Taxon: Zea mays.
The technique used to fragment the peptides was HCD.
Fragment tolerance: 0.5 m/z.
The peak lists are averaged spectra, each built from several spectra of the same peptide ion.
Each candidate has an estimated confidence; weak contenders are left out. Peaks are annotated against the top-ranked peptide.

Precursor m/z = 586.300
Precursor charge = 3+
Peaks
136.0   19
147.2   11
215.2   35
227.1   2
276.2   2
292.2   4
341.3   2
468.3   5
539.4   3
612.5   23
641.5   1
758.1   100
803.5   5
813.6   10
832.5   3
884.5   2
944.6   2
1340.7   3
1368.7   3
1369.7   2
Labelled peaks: {"y1": 147.2, "y4": 468.3, "y5": 539.4, "y12²⁺": 612.5, "y14²⁺": 758.1, "y2-H2O": 276.2, "y15-H2O²⁺": 813.6, "a2": 215.2, "immonium Y": 136.0}
Matches:
* LEYQSRPSISGASSFK - fairly confident, 90%
Modifications: none
Chemical formula: C77H121N21O26
Monoisotopic mass: 1755.8792 Da
Bonds covered: 5 of 15